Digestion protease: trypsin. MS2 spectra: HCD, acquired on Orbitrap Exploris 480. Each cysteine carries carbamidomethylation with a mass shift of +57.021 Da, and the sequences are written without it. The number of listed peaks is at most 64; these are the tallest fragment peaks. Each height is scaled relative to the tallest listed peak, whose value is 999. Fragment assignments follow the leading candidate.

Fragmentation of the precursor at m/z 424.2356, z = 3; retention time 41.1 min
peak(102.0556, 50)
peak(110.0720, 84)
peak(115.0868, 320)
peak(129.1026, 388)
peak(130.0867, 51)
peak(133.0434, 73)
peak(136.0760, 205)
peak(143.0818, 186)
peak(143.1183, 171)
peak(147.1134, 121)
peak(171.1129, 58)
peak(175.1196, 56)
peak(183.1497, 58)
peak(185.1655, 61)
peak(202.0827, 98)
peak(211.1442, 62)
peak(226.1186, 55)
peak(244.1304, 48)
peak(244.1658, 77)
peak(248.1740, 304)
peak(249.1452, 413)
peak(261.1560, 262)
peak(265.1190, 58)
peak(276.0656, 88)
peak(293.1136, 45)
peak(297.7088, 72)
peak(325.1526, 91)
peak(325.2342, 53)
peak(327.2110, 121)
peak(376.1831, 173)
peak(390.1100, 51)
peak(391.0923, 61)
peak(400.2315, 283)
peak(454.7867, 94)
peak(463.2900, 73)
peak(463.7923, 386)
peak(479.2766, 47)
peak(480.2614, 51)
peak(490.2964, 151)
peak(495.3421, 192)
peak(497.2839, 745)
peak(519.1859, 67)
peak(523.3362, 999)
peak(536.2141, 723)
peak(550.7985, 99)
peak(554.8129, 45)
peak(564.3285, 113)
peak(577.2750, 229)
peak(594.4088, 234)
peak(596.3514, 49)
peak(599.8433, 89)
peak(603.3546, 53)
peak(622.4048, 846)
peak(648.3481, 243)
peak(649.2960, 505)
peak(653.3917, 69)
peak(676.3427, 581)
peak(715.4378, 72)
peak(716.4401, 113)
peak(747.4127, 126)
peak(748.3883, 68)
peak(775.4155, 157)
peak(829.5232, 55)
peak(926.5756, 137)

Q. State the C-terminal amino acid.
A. K = lysine.

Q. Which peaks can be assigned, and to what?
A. 147.1134 = y1 +K; 261.1560 = y2 +N; 376.1831 = y3 +D; 536.2141 = y4 +C; 649.2960 = y5 +I; 325.1526 = y5++; 550.7985 = y9++; 171.1129 = b2 +AV; 327.2110 = b3 +R; 523.3362 = b5 +PV; 622.4048 = b6 +V; 129.1026 = y1-H2O; 130.0867 = y1-NH3; 244.1304 = y2-NH3; 519.1859 = y4-NH3; 143.1183 = a2; 495.3421 = a5; 594.4088 = a6; 390.1100 = int(CDN); 133.0434 = imm C(cam)

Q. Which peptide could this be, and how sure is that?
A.
#1 AVRPVVICDNK (0.99)

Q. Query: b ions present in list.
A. b2, b3, b5 and b6.